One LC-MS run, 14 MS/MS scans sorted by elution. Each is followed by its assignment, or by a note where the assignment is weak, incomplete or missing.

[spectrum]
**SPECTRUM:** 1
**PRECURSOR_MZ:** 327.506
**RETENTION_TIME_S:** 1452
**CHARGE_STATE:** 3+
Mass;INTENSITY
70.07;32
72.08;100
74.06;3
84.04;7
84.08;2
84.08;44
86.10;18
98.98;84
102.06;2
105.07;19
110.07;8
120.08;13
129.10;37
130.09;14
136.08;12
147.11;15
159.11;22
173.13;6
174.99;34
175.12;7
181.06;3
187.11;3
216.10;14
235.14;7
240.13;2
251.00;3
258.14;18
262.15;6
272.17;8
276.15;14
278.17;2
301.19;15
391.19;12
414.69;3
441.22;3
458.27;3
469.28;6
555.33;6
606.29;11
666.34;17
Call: VSQFKDEK
Conf.: 0.99
Annotation: {"147.11": "y(1) +K", "74.06": "y(1)(2+)", "276.15": "y(2) +E", "391.19": "y(3) +D", "666.34": "y(5) +FK", "441.22": "y(7)(2+) +SQ", "187.11": "b(2) +VS", "129.10": "y(1)-H2O", "130.09": "y(1)-NH3", "258.14": "y(2)-H2O", "159.11": "a(2)", "72.08": "imm(V)", "84.04": "imm(E-H2O)", "84.08": "imm(K-NH3)", "102.06": "imm(E)", "120.08": "imm(F)"}

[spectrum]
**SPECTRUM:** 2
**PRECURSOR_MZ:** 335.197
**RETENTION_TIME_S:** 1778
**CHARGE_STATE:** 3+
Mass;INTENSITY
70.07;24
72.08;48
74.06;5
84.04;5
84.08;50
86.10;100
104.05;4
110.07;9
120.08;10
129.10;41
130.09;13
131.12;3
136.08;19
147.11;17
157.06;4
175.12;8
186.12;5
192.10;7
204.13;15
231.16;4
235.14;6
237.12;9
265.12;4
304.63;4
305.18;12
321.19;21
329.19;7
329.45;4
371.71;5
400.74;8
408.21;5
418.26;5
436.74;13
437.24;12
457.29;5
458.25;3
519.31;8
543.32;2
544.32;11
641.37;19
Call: KLESQLSAK
Conf.: 0.85
Also possible: anything else [0.15]
Annotation: {"147.11": "y(1) +K", "74.06": "y(1)(2+)", "305.18": "y(3) +SA", "418.26": "y(4) +L", "129.10": "y(1)-H2O", "130.09": "y(1)-NH3", "329.19": "precursor-H2O(3+)", "84.04": "imm(E-H2O)", "84.08": "imm(K-NH3)", "86.10": "imm(L/I)"}

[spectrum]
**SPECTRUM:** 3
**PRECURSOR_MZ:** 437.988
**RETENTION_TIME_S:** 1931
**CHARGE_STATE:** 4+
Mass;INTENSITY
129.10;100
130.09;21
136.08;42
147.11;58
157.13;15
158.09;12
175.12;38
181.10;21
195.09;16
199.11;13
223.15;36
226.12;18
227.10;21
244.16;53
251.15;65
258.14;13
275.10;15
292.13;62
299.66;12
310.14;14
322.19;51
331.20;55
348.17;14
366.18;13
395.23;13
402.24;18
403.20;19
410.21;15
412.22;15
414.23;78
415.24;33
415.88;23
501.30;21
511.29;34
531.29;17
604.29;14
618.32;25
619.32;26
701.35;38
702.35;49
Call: ALHISGNKPESNPEKK
Conf.: 0.60
Also possible: anything else [0.40]
Annotation: {"147.11": "y(1) +K", "501.30": "y(4) +PEK", "251.15": "y(4)(2+)", "322.19": "b(3) +ALH", "129.10": "y(1)-H2O", "130.09": "y(1)-NH3", "299.66": "y(5)-NH3(2+)", "157.13": "a(2)", "258.14": "internal-ISG"}

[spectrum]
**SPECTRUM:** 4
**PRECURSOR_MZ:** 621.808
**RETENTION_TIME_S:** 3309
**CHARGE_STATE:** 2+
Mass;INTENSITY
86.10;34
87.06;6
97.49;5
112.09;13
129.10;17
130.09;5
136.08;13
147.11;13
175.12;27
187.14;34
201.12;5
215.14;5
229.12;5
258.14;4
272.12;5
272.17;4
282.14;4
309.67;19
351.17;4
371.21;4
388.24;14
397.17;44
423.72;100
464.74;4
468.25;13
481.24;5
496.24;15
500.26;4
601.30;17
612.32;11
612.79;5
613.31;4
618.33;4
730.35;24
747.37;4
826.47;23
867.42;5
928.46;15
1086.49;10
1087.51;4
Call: [-17.0265]-QGIDVETEGRR
Conf.: 0.99
Annotation: {"175.12": "y(1) +R", "388.24": "y(3) +GR", "618.33": "y(5) +TE", "309.67": "y(5)(2+)", "747.37": "y(6) +E", "423.72": "y(7)(2+) +V", "481.24": "y(8)(2+) +D", "282.14": "b(3) +[-17.0265]-QGI", "397.17": "b(4) +D", "496.24": "b(5) +V", "371.21": "y(3)-NH3", "500.26": "y(4)-NH3", "601.30": "y(5)-NH3", "730.35": "y(6)-NH3", "468.25": "a(5)", "201.12": "internal-ID-CO", "229.12": "internal-ID", "86.10": "imm(L/I)", "112.09": "imm(R-NH3)"}

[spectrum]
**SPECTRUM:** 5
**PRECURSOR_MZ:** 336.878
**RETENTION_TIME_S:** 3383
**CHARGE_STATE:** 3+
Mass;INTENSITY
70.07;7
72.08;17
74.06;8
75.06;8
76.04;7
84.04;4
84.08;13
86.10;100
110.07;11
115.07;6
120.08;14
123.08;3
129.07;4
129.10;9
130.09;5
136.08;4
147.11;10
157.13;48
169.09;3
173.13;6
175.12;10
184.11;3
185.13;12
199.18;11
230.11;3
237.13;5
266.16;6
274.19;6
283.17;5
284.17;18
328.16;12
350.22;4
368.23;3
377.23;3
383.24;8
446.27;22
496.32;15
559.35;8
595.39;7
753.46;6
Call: ALAGTVLVHK
Conf.: 0.99
Annotation: {"147.11": "y(1) +K", "74.06": "y(1)(2+)", "284.17": "y(2) +H", "383.24": "y(3) +V", "496.32": "y(4) +L", "595.39": "y(5) +V", "753.46": "y(7) +GT", "377.23": "y(7)(2+)", "185.13": "b(2) +AL", "129.10": "y(1)-H2O", "130.09": "y(1)-NH3", "266.16": "y(2)-H2O", "368.23": "y(7)-H2O(2+)", "157.13": "a(2)", "129.07": "internal-AG", "230.11": "internal-AGT", "237.13": "internal-VH", "350.22": "internal-LVH", "72.08": "imm(V)", "84.08": "imm(K-NH3)", "86.10": "imm(L/I)", "110.07": "imm(H)"}

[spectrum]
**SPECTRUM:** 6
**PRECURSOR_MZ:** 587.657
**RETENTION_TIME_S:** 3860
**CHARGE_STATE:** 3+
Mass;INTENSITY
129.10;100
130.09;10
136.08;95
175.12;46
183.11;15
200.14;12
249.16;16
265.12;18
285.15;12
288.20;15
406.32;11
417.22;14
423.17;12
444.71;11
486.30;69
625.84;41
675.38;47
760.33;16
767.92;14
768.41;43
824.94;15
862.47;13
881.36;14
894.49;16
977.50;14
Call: KAEVVEKDTFQPTIR
Conf.: 0.90
Annotation: {"175.12": "y(1) +R", "288.20": "y(2) +I", "486.30": "y(4) +PT", "862.47": "y(7) +TFQ", "977.50": "y(8) +D", "200.14": "b(2) +KA", "183.11": "b(2)-NH3"}

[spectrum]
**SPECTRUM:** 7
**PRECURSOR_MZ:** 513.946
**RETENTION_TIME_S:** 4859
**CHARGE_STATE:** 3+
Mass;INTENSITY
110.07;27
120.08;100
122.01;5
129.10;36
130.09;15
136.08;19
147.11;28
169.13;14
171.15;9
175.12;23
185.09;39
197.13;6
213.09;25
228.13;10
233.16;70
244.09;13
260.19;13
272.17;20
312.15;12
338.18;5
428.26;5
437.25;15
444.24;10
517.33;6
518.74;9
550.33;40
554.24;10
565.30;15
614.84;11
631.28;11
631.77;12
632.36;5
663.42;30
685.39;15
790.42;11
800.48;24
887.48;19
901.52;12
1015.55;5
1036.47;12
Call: DPVVNNTHIIVYR
Conf.: 0.99
Annotation: {"175.12": "y(1) +R", "338.18": "y(2) +Y", "437.25": "y(3) +V", "550.33": "y(4) +I", "663.42": "y(5) +I", "800.48": "y(6) +H", "901.52": "y(7) +T", "565.30": "y(9)(2+) +NN", "614.84": "y(10)(2+) +V", "213.09": "b(2) +DP", "312.15": "b(3) +V", "185.09": "a(2)", "110.07": "imm(H)", "136.08": "imm(Y)"}

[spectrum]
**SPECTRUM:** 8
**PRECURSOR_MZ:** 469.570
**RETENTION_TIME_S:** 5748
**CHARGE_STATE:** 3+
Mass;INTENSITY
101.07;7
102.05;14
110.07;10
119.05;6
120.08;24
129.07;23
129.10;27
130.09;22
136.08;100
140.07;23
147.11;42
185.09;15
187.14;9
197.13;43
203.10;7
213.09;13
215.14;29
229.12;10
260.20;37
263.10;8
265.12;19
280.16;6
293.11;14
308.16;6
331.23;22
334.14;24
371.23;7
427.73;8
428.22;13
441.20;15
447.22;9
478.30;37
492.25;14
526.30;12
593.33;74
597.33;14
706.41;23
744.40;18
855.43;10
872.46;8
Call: EIYEQFAHELK
Conf.: 0.99
Annotation: {"147.11": "y(1) +K", "260.20": "y(2) +L", "526.30": "y(4) +HE", "597.33": "y(5) +A", "744.40": "y(6) +F", "872.46": "y(7) +Q", "129.10": "y(1)-H2O", "130.09": "y(1)-NH3", "371.23": "y(3)-H2O", "855.43": "y(7)-NH3", "427.73": "y(7)-H2O(2+)", "428.22": "y(7)-NH3(2+)", "492.25": "y(8)-H2O(2+)", "102.05": "a(1)", "215.14": "a(2)", "265.12": "internal-YE-CO", "293.11": "internal-YE", "101.07": "imm(Q)", "110.07": "imm(H)", "120.08": "imm(F)", "136.08": "imm(Y)"}
Another precursor seems to contribute: ETIDFALK [z=2] - y(3) 331.23, y(4) 478.30, y(5) 593.33, y(6) 706.41

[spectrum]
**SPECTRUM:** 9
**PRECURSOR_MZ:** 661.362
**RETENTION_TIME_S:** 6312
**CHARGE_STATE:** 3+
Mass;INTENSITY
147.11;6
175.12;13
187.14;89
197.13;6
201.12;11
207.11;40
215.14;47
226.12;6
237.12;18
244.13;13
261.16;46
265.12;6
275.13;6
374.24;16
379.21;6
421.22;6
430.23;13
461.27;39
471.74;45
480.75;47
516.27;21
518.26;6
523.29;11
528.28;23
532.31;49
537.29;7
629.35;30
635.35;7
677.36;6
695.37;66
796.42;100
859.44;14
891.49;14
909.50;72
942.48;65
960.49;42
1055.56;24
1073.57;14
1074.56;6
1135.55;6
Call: IQHHITETILTYASLNK
Conf.: 0.99
Annotation: {"147.11": "y(1) +K", "261.16": "y(2) +N", "374.24": "y(3) +L", "461.27": "y(4) +S", "532.31": "y(5) +A", "695.37": "y(6) +Y", "796.42": "y(7) +T", "909.50": "y(8) +L", "677.36": "y(12)(2+)", "379.21": "b(3) +IQH", "516.27": "b(4) +H", "629.35": "b(5) +I", "859.44": "b(7) +TE", "430.23": "b(7)(2+)", "960.49": "b(8) +T", "480.75": "b(8)(2+)", "1073.57": "b(9) +I", "537.29": "b(9)(2+)", "244.13": "y(2)-NH3", "891.49": "y(8)-H2O", "421.22": "b(7)-H2O(2+)", "942.48": "b(8)-H2O", "471.74": "b(8)-H2O(2+)", "1055.56": "b(9)-H2O", "528.28": "b(9)-H2O(2+)", "635.35": "b(11)-H2O(2+)", "187.14": "internal-IT-CO", "197.13": "internal-IT-H2O", "201.12": "internal-SL", "215.14": "internal-IT", "237.12": "internal-TY-CO", "265.12": "internal-TY", "275.13": "internal-HH"}

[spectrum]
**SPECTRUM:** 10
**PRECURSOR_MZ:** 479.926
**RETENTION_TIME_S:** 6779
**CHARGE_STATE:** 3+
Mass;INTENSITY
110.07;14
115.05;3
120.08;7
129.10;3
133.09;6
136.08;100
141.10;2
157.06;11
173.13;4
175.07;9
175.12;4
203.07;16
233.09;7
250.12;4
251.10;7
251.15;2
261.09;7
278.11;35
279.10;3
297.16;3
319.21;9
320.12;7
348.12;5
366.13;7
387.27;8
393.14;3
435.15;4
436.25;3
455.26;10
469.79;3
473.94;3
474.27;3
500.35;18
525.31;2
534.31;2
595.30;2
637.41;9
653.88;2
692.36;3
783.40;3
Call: IKDLEFPAFTEK
Conf.: 0.60
Also possible: anything else [0.40]
Annotation: {"595.30": "y(5)", "692.36": "y(6) +P", "129.10": "y(1)-H2O", "120.08": "imm(F)"}

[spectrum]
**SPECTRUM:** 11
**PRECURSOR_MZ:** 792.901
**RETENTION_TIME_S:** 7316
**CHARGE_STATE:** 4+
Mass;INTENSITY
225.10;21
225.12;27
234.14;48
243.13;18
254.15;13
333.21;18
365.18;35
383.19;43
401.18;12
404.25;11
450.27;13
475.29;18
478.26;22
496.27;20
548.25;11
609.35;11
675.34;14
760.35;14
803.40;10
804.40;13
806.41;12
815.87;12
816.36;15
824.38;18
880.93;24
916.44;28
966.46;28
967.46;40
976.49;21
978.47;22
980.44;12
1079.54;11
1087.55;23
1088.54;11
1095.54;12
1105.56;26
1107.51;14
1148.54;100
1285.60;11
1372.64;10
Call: ELGTLLSHQGSITALQFSHPASSSEDAAVSK
Conf.: 0.90
Annotation: {"234.14": "y(2) +SK", "333.21": "y(3) +V", "404.25": "y(4) +A", "475.29": "y(5) +A", "980.44": "y(10)", "1148.54": "y(12) +PA", "1285.60": "y(13) +H", "1372.64": "y(14) +S", "760.35": "y(15)(2+) +F", "824.38": "y(16)(2+) +Q", "880.93": "y(17)(2+) +L", "916.44": "y(18)(2+) +A", "1095.54": "y(22)(2+)", "243.13": "b(2) +EL", "815.87": "y(16)-NH3(2+)", "225.12": "b(2)-H2O", "383.19": "b(4)-H2O", "496.27": "b(5)-H2O", "609.35": "b(6)-H2O", "1105.56": "b(11)-H2O", "225.10": "internal-SH"}
Another precursor seems to contribute: ESYVDKHPVVTFNQETDVIYQNVSAER [z=4] - y(6) 675.34, y(7) 803.40, y(8) 966.46, y(9) 1079.54

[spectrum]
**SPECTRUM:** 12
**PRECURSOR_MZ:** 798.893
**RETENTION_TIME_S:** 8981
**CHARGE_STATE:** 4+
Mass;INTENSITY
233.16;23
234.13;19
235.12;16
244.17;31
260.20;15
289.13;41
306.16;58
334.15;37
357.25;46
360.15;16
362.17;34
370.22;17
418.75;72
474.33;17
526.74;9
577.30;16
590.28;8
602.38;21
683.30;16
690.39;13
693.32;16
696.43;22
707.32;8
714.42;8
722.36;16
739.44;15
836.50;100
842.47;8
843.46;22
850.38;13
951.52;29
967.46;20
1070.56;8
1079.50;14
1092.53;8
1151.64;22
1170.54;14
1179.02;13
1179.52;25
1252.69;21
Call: WFLSERPPNC[+45.9877]HVADLETSLDPHQTLLK
Conf.: 0.90
Annotation: {"260.20": "y(2) +LK", "474.33": "y(4) +TL", "602.38": "y(5) +Q", "739.44": "y(6) +H", "370.22": "y(6)(2+)", "836.50": "y(7) +P", "418.75": "y(7)(2+)", "951.52": "y(8) +D", "1151.64": "y(10) +SL", "1252.69": "y(11) +T", "334.15": "b(2) +WF", "707.32": "b(11)(2+)", "306.16": "a(2)", "235.12": "internal-PH", "577.30": "internal-PHQTL", "690.39": "internal-PHQTLL"}

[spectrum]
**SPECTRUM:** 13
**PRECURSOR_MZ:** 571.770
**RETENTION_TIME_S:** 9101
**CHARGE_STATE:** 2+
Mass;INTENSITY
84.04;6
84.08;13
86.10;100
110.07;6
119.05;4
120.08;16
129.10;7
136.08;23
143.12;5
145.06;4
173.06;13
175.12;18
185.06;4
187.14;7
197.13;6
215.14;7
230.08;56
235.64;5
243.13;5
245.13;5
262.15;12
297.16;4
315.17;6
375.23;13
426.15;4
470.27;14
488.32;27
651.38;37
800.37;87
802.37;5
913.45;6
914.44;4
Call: DGGLC[+45.9877]YLLSR
Conf.: 0.99
Annotation: {"175.12": "y(1) +R", "262.15": "y(2) +S", "375.23": "y(3) +L", "488.32": "y(4) +L", "651.38": "y(5) +Y", "800.37": "y(6) +C[+45.9877]", "913.45": "y(7) +L", "173.06": "b(2) +DG", "230.08": "b(3) +G", "245.13": "y(2)-NH3", "145.06": "a(2)", "426.15": "internal-LC[+45.9877]Y", "86.10": "imm(L/I)", "136.08": "imm(Y)"}

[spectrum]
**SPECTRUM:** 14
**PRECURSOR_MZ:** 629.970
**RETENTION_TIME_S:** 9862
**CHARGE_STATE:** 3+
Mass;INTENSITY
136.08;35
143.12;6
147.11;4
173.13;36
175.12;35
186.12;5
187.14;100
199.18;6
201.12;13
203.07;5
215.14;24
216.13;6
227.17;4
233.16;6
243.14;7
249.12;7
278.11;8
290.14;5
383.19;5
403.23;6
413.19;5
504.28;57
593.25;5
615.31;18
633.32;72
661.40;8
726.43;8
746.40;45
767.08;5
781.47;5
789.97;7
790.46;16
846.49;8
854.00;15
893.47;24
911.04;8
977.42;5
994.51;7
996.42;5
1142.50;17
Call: SKGPLDC[+45.9877]FTFLETIDR
Conf.: 0.99
Annotation: {"175.12": "y(1) +R", "290.14": "y(2) +D", "403.23": "y(3) +I", "504.28": "y(4) +T", "633.32": "y(5) +E", "746.40": "y(6) +L", "893.47": "y(7) +F", "994.51": "y(8) +T", "216.13": "b(2) +SK", "1142.50": "b(10)", "615.31": "y(5)-H2O", "977.42": "b(9)-H2O", "186.12": "internal-KG", "187.14": "internal-TI-CO", "215.14": "internal-TI", "243.14": "internal-LE", "249.12": "internal-FT", "383.19": "internal-GPLD"}

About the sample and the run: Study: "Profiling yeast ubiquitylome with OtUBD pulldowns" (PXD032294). The sample is from Saccharomyces cerevisiae. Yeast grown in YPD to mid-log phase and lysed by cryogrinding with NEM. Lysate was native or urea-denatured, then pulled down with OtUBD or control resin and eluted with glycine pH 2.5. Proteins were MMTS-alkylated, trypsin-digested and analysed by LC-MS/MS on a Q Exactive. enzyme=trypsin. Source instrument: Q Exactive.